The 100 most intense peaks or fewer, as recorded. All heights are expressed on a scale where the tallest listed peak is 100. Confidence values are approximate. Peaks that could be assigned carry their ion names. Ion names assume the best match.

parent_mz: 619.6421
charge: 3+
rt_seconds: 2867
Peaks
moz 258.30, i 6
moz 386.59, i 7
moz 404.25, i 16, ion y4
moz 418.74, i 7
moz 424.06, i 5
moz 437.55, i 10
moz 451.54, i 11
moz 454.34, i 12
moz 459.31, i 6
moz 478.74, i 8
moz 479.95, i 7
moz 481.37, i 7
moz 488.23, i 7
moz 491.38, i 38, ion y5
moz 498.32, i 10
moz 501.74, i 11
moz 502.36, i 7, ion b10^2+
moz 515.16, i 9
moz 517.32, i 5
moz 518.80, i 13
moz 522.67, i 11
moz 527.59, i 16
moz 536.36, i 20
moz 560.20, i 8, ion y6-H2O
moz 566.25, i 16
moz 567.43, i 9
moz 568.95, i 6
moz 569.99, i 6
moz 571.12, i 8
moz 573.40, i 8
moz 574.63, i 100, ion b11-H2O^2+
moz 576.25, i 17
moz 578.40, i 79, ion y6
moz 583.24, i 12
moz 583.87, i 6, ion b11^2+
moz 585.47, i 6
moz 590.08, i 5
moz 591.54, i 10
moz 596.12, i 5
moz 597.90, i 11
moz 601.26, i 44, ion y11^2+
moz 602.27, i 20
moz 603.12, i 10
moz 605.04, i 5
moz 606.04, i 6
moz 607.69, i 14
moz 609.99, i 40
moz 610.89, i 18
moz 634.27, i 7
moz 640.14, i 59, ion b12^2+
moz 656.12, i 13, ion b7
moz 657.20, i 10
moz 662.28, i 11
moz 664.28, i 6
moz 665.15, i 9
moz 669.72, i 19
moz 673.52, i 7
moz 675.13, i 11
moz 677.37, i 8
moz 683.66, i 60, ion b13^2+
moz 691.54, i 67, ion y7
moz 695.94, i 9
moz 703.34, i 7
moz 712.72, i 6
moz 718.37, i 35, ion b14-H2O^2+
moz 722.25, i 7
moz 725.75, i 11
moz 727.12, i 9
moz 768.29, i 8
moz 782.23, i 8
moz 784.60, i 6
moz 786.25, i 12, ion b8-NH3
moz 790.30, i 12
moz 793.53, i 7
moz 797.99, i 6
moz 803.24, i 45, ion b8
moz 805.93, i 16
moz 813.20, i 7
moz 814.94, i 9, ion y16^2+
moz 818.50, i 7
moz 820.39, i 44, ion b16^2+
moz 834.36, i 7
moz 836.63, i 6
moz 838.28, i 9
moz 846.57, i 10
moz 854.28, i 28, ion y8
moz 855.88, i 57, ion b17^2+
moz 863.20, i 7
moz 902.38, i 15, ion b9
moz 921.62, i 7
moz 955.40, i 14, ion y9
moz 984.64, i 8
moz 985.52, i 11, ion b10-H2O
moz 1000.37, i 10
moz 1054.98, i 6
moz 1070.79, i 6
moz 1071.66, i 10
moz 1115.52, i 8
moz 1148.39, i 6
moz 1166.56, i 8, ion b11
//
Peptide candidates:
1. NNDAAVAFVTYLSSDAAK: near certain
Modifications: none
Theoretical neutral mass: 1855.8952 Da
Bonds covered: 11 of 17
Protein's organism: Acetobacterium wieringae
Precursor neutral mass: 1855.904 Da
Order taken from the database: D3-A7, D15-A16

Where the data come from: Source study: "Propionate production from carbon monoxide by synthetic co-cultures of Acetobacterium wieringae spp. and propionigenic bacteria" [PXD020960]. The study's record names Acetobacterium wieringae and Anaerotignum neopropionicum DSM 3847. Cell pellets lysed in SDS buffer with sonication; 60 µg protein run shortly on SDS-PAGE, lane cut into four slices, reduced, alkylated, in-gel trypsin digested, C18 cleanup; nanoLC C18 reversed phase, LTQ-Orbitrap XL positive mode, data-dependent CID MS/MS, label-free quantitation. The sample: strain: Acetobacterium wieringae strain JM + Anaerotignum neopropionicum DSM 3847; material: cell pellet; treatment: carbon monoxide with 20 mM acetate; medium: basal medium with 1 mM formate, 0.1 g/L yeast extract, 20 mM acetate, CO/N2/CO2 (50:30:20) headspace; time: day 15; extract: SDS lysate, in-gel trypsin digest; fraction: gel slice 3. Digestion protease: trypsin. Tandem mass spectra were obtained by CID. Expect fragment mass errors of up to 0.5 m/z.